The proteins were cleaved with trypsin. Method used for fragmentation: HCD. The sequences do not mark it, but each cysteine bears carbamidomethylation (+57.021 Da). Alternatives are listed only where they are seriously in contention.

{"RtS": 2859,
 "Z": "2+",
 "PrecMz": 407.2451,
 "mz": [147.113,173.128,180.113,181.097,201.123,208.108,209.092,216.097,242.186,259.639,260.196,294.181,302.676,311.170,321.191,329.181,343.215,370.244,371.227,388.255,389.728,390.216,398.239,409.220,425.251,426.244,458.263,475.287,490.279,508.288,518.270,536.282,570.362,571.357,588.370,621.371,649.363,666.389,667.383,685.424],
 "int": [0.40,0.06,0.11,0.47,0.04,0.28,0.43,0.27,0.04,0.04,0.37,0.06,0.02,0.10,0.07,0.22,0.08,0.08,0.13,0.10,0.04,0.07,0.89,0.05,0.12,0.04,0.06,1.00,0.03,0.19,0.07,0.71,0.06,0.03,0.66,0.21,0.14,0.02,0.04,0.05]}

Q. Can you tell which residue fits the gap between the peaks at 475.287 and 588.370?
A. The two peaks differ by 113.083; this matches leucine or isoleucine (L/I), residue mass 113.084.

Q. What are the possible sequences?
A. QPLSQIK (prob. 99%)

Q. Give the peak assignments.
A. 147.113 = y1, 173.128 = internal LS-CO, 201.123 = internal LS, 208.108 = b2-H2O, 209.092 = b2-NH3, 216.097 = internal SQ, 242.186 = y2-H2O, 260.196 = y2, 311.170 = internal LSQ-H2O, 321.191 = b3-H2O, 329.181 = internal LSQ, 343.215 = y6(2+), 370.244 = y3-H2O, 371.227 = y3-NH3, 388.255 = y3, 398.239 = parent-H2O(2+), 458.263 = y4-NH3, 475.287 = y4, 536.282 = b5-H2O, 570.362 = y5-H2O, 588.370 = y5, 649.363 = b6-H2O, 685.424 = y6

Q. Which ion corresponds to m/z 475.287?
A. For m/z 475.287, the assignment is y4: the last 4 residues (SQIK), charge 1+.